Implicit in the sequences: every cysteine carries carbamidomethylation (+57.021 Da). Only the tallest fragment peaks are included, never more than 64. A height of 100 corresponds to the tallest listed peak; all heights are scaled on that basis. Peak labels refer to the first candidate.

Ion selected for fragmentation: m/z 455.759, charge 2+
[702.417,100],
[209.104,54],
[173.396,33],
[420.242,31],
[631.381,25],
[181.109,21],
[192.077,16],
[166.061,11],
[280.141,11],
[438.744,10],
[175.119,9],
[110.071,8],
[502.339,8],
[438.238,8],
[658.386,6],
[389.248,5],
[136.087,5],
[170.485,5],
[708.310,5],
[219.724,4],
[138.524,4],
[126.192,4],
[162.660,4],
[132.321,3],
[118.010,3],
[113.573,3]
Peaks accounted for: 110.071 imm. H, 175.119 y1, 181.109 a2, 209.104 b2, 280.141 b3, 389.248 y3, 420.242 y7^2, 502.339 y4, 631.381 y5, 702.417 y6
Proposed peptide: AHAEITLR
Confidence: 0.99
Formula: C39H67N13O12
Monoisotopic mass: 909.5032 Da
Intensity explained: 69%
Backbone bonds with an ion: 6 of 7
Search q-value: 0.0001
Protein: Ribosome hibernation promoting factor (hpf, A0A0D8FUW9)
Species: Ferrimicrobium acidiphilum
Neutral mass: 909.503 Da

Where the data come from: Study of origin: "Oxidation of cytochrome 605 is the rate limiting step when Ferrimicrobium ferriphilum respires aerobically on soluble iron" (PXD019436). The sample comes from Ferrimicrobium acidiphilum DSM 19497. Sample details: run type: fraction series; strain: DSM 19497; material: cells; fraction: basic reverse phase fraction 05. The peptides come from proteins digested with trypsin. Instrument and fragmentation method: Orbitrap Fusion, HCD.